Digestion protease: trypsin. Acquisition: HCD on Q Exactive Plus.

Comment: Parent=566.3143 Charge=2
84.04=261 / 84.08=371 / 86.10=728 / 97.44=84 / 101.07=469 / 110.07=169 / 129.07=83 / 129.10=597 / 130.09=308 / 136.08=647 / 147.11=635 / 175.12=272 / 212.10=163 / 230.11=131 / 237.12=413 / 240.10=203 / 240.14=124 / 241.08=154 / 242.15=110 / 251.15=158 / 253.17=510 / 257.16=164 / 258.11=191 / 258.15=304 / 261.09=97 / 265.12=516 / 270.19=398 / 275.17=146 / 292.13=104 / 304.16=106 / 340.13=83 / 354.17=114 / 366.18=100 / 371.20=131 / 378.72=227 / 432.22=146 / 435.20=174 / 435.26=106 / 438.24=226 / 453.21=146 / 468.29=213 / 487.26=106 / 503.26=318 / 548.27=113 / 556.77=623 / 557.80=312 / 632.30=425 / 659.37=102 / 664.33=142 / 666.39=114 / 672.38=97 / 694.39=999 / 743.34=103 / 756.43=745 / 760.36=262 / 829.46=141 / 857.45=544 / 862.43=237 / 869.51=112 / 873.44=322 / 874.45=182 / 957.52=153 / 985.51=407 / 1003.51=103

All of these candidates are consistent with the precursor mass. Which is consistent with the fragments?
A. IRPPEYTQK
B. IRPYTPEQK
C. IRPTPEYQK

IRPTPEYQK, option C.

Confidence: 99%
Fragment matches: 147.11 -> y1, 275.17 -> y2, 438.24 -> y3, 664.33 -> y5, 862.43 -> y7, 270.19 -> b2, 468.29 -> b4, 694.39 -> b6, 857.45 -> b7, 985.51 -> b8, 129.10 -> y1-H2O, 130.09 -> y1-NH3, 257.16 -> y2-H2O, 258.15 -> y2-NH3, 253.17 -> b2-NH3, 666.39 -> a6, 829.46 -> a7, 957.52 -> a8, 557.80 -> precursor-NH3²⁺, 84.04 -> immonium E-H2O, 84.08 -> immonium K-NH3, 86.10 -> immonium L/I, 101.07 -> immonium Q, 136.08 -> immonium Y
Likely also present: QELQEAQER, charge 2, m/z 565.78; its peaks: 175.12 -> y1, 258.11 -> b2, 304.16 -> y2, 371.20 -> b3, 432.22 -> y3, 503.26 -> y4, 632.30 -> y5, 760.36 -> y6, 873.44 -> y7